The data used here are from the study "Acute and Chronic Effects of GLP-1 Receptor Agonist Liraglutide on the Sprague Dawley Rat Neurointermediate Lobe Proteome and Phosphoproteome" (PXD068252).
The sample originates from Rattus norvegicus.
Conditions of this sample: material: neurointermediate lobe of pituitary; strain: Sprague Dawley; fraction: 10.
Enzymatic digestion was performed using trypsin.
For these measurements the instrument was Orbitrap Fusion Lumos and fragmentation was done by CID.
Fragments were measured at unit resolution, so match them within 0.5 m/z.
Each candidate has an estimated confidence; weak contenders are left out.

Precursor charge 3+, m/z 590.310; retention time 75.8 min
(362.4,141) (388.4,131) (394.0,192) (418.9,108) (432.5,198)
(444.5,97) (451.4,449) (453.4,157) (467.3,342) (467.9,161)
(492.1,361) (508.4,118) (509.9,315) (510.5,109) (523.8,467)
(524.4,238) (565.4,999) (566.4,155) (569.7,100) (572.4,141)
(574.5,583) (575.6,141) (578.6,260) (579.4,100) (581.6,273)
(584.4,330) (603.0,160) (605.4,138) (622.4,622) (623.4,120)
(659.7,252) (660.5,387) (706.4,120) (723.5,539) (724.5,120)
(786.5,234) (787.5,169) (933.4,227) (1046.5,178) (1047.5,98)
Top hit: [Acetyl]-MEHHWGLITGNK[TMTpro], 0.90
Formula: C73[13C]7H122N20[15N]2O21S | Theoretical neutral mass: 1767.9051 Da | Intensity explained: 61% | Backbone bonds with an ion: 5 of 11 | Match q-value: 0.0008 | Measured neutral mass: 1767.908 Da | Residues whose order the peaks leave open: M1-L7
Explained peaks: 451.4: y1, 565.4: y2, 622.4: y3, 723.5: y4, 362.4: y4++, 418.9: y5++, 933.4: b7, 467.3: b7++, 1046.5: b8, 523.8: b8++, 574.5: b9++, 603.0: b10++, 659.7: b11++, 605.4: y3-NH3, 706.4: y4-NH3, 584.4: p-H2O+++, 566.4: y2 M+1, 623.4: y3 M+1, 724.5: y4 M+1, 1047.5: b8 M+1